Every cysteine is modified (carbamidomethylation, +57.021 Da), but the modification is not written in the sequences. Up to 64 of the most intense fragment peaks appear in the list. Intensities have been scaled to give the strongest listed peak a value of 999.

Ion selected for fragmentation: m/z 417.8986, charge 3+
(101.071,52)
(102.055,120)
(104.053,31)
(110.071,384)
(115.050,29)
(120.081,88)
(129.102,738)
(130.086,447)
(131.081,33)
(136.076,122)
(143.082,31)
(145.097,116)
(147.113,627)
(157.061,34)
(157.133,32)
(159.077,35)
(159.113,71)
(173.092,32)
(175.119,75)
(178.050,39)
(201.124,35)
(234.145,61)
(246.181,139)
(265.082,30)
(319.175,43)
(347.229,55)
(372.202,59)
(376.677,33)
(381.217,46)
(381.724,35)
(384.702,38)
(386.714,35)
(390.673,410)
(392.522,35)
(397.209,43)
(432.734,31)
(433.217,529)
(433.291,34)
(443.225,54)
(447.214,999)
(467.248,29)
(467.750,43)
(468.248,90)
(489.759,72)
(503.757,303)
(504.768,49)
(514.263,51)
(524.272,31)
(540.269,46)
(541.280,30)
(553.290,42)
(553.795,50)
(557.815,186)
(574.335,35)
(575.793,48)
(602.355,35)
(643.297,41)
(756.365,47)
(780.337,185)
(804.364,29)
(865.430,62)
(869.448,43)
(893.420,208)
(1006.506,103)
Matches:
1. HGARDENILVK	0.99
Modified residues: none
Formula: C53H90N18O17
Share of listed intensity explained: 65%
Cleavages seen: 5 of 10
Organism: Bacteroides intestinalis
Observed mass: 1250.674 Da
Stretches of unproven order: G2-N7
Ion assignments:
(101.071,52) (?)
(102.055,120) (imm(E))
(104.053,31) (?)
(110.071,384) (imm(H))
(115.050,29) (?)
(120.081,88) (?)
(129.102,738) (y1-H2O)
(130.086,447) (y1-NH3)
(131.081,33) (?)
(136.076,122) (?)
(143.082,31) (?)
(145.097,116) (?)
(147.113,627) (y1)
(157.061,34) (?)
(157.133,32) (?)
(159.077,35) (?)
(159.113,71) (?)
(173.092,32) (?)
(175.119,75) (?)
(178.050,39) (?)
(201.124,35) (?)
(234.145,61) (?)
(246.181,139) (y2)
(265.082,30) (?)
(319.175,43) (?)
(347.229,55) (?)
(372.202,59) (?)
(376.677,33) (?)
(381.217,46) (?)
(381.724,35) (?)
(384.702,38) (?)
(386.714,35) (?)
(390.673,410) (b7^2)
(392.522,35) (?)
(397.209,43) (?)
(432.734,31) (?)
(433.217,529) (?)
(433.291,34) (?)
(443.225,54) (?)
(447.214,999) (b8^2)
(467.248,29) (?)
(467.750,43) (?)
(468.248,90) (?)
(489.759,72) (?)
(503.757,303) (b9^2)
(504.768,49) (?)
(514.263,51) (?)
(524.272,31) (?)
(540.269,46) (?)
(541.280,30) (?)
(553.290,42) (b10^2)
(553.795,50) (b10^2 M+1)
(557.815,186) (y10^2)
(574.335,35) (?)
(575.793,48) (?)
(602.355,35) (?)
(643.297,41) (?)
(756.365,47) (?)
(780.337,185) (b7)
(804.364,29) (?)
(865.430,62) (a8)
(869.448,43) (?)
(893.420,208) (b8)
(1006.506,103) (b9)

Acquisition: The proteins had been digested by trypsin. Note that the data were acquired on Orbitrap Exploris 480 with HCD fragmentation.